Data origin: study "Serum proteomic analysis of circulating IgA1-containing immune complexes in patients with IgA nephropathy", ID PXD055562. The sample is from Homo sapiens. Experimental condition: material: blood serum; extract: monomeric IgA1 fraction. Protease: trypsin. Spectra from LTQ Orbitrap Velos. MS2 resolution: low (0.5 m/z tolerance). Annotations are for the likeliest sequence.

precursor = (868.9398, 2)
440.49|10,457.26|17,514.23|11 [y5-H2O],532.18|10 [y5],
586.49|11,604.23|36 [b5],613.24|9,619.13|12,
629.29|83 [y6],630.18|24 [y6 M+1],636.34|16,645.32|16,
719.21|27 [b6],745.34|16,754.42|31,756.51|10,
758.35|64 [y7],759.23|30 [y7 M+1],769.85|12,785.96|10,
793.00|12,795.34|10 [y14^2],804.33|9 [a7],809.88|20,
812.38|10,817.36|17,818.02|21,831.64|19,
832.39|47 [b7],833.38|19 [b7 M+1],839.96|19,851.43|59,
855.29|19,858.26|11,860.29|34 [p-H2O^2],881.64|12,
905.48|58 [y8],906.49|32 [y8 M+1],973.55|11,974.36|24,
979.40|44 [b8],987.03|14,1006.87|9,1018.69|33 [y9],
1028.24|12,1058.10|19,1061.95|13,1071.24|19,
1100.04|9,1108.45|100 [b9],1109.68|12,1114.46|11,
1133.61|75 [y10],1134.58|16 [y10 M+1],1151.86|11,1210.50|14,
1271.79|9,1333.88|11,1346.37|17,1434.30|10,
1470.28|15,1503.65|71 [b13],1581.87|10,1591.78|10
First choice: FEIDVDIFEPQGISK
ID confidence: secure
Runners-up: none
PTMs: none
Error: -1.0 ppm
Bonds covered: 8 of 14
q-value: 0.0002
Protein: Inter-alpha-trypsin inhibitor heavy chain H1 (ITIH1, P19827)
Taxon: Homo sapiens
Neutral mass: 1735.865 Da
Order taken from the database: E2-V5, Q11-I13, S14-K15